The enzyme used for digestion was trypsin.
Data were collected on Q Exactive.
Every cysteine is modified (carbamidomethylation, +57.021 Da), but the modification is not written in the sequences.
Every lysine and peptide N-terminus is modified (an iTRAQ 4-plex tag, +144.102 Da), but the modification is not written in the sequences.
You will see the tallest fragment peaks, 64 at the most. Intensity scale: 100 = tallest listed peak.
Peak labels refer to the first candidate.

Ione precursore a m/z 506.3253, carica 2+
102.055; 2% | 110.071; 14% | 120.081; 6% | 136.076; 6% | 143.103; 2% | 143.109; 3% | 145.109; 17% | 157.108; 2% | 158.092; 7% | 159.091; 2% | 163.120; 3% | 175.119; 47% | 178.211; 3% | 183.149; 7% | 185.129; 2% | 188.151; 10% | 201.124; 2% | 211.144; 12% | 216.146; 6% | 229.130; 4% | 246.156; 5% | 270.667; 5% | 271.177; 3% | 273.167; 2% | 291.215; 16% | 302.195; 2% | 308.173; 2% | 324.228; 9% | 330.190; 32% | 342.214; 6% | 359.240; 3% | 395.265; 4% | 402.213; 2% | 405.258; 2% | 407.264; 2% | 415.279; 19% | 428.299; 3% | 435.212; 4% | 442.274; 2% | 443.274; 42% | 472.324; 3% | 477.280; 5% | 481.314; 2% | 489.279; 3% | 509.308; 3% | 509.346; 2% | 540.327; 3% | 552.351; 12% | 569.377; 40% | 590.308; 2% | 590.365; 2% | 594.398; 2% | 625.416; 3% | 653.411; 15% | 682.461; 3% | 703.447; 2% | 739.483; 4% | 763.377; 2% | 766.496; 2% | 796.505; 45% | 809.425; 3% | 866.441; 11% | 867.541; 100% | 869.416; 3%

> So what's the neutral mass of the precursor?
M = (m/z − 1.00728) × 2 = 1010.636 Da.

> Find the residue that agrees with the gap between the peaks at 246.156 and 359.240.
A residue mass of 113.084, that of leucine or isoleucine (L/I), matches the observed gap of 113.084.

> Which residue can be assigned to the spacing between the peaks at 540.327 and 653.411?
gap=113.084; residue=leucine or isoleucine (L/I); residue mass=113.084

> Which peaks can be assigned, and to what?
y1 at 175.119, y2 at 246.156, y3 at 359.240, y4 at 472.324, y5 at 569.377, y6 at 682.461, y7 at 739.483, y8 at 796.505, b1 at 216.146, b2 at 273.167, b3 at 330.190, b4 at 443.274, b5 at 540.327, b6 at 653.411, b7 at 766.496, y1-H2O at 157.108, y1-NH3 at 158.092, y2-NH3 at 229.130, y3-NH3 at 342.214, y5-NH3 at 552.351, a1 at 188.151, a3 at 302.195, a4 at 415.279, a6 at 625.416, int(IP-CO) at 183.149, int(LA) at 185.129, int(IP) at 211.144, int(IPL) at 324.228, int(PLLA) at 395.265, intact tag at 145.109

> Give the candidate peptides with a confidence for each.
AGGIPLLAR
Assignment confidence: confident, 99%